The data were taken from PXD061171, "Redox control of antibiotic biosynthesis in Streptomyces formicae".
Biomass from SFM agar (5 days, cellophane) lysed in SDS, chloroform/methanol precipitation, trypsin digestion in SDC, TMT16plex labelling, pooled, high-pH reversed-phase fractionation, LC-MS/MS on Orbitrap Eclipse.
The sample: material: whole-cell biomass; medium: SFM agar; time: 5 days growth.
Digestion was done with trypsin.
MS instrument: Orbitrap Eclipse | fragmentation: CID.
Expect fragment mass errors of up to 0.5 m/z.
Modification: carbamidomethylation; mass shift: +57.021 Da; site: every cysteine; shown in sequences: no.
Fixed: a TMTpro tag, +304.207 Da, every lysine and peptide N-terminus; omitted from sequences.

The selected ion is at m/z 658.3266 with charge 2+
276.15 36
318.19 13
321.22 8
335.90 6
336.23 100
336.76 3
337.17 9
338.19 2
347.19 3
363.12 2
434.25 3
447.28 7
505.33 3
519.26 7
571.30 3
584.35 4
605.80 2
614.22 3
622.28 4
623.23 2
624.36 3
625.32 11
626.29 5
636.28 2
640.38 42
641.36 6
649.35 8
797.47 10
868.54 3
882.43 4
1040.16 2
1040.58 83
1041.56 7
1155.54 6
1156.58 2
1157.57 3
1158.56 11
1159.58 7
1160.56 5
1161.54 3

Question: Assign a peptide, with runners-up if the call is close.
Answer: EAYEAGDTR [very strong]

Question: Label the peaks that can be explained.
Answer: 276.15 -> y2 | 519.26 -> y5 | 882.43 -> y8 | 434.25 -> b1 | 505.33 -> b2 | 797.47 -> b4 | 868.54 -> b5 | 1040.58 -> b7 | 640.38 -> a3 | 649.35 -> precursor-H2O^2+ | 1041.56 -> b7 isotope

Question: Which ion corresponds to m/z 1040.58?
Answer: Peak at m/z 1040.58, assigned b7: the first 7 residues (EAYEAGD), charge 1+.

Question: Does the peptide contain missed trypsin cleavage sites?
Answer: None were missed.

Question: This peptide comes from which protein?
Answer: Superfamily II DNA and RNA helicase (KY5_6042, A0A291QGX1), residues 570 to 578.